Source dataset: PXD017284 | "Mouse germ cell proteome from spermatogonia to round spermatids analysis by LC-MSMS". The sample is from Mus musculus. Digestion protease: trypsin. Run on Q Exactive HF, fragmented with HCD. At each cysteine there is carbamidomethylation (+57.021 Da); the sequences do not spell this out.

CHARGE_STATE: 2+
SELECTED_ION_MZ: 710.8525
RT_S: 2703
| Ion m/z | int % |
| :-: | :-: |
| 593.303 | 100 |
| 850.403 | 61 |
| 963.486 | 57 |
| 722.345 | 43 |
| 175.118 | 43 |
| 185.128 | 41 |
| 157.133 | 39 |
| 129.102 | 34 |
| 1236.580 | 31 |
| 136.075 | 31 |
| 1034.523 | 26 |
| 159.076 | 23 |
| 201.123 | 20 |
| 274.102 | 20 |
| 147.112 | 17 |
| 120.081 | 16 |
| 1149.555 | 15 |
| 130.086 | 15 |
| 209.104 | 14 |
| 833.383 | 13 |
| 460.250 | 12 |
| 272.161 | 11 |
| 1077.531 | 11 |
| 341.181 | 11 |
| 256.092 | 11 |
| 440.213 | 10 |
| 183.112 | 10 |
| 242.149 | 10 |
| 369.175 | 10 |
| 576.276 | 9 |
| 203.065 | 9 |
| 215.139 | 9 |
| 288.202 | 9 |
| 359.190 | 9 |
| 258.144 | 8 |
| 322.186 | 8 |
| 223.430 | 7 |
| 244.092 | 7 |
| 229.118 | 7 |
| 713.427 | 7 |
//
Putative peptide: LASN(+0.98)ALQEPSSFR - firm, 99%
Mods: deamidation on N4; Elemental formula: C61H97N17O22; Explained intensity: 72%; Bonds covered: 9 of 12; Protein match: 3'-5' RNA helicase YTHDC2 (Ythdc2, B2RR83); Position in protein: 1084-1096; Taxon: Mus musculus; Observed mass: 1419.690 Da; Residues whose order the peaks leave open: L1-A2, P9-S11
Identified fragments: 175.118 [y1]; 322.186 [y2]; 593.303 [y5]; 722.345 [y6]; 850.403 [y7]; 963.486 [y8]; 1034.523 [y9]; 1149.555 [y10]; 1236.580 [y11]; 185.128 [b2]; 272.161 [b3]; 576.276 [y5-NH3]; 833.383 [y7-NH3]; 369.175 [b4-H2O]; 440.213 [b5-H2O]; 157.133 [a2]; 159.076 [int AS]; 203.065 [int SN(+0.98)]; 242.149 [int LQ]; 256.092 [int ASN(+0.98)-H2O]; 274.102 [int ASN(+0.98)]; 120.081 [Imm-F]